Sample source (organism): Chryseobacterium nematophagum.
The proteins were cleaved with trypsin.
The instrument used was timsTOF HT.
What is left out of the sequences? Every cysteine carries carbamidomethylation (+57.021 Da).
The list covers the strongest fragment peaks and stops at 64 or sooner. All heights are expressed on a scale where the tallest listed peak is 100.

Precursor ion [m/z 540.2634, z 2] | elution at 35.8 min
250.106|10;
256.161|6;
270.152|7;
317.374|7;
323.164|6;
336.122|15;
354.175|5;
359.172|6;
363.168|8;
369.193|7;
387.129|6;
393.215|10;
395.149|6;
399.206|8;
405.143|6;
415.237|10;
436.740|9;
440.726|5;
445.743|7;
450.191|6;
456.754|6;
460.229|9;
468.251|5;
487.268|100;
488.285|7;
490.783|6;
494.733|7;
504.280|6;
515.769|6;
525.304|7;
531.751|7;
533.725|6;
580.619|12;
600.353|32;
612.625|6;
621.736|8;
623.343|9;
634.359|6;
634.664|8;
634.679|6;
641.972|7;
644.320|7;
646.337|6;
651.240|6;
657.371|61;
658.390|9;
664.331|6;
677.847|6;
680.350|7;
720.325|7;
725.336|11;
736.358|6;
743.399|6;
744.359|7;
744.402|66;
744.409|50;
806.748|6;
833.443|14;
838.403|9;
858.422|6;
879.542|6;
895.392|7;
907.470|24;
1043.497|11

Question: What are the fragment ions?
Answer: 487.27 y4; 600.35 y5 +L; 657.37 y6 +G; 744.40 y7 +S; 907.47 y8 +Y; 336.12 b3 +GDY; 405.14 b4-H2O; 531.75 parent-NH3^2+

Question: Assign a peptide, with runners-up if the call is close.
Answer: GDYSGLPGWK (prob. 99%)

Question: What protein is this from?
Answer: Gliding motility lipoprotein GldJ (gldJ, A0A3M7TE84), residues 315 to 324.

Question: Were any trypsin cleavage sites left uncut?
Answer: No, none.